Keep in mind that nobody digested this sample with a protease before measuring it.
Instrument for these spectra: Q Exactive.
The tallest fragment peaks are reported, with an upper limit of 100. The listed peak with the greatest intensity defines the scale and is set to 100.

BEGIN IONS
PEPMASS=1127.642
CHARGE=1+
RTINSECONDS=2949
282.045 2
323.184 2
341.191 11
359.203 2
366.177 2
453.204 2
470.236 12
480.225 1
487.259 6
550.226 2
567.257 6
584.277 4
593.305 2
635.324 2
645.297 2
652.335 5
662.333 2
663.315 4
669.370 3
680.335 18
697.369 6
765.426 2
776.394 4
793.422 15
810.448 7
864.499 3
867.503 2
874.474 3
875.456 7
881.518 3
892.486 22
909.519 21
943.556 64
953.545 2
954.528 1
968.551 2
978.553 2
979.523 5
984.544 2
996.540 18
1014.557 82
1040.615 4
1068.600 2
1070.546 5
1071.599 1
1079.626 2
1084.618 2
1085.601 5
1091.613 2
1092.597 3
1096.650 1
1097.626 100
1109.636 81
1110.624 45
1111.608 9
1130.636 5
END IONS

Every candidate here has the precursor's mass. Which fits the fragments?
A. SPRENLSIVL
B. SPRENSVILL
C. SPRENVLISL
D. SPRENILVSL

D. Match counts for b and y ions: 7 for A, 6 for B, 7 for C and 9 for D.

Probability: 99%
What each peak is: b3 341.191, b4 470.236, b5-NH3 567.257, b5 584.277, a6 669.370, b6-NH3 680.335, b6 697.369, b7-NH3 793.422, b7 810.448, a8 881.518, b8-NH3 892.486, b8 909.519, y8 943.556, a9 968.551, b9-H2O 978.553, b9-NH3 979.523, b9 996.540, y9 1040.615, precursor-H2O 1109.636, precursor-NH3 1110.624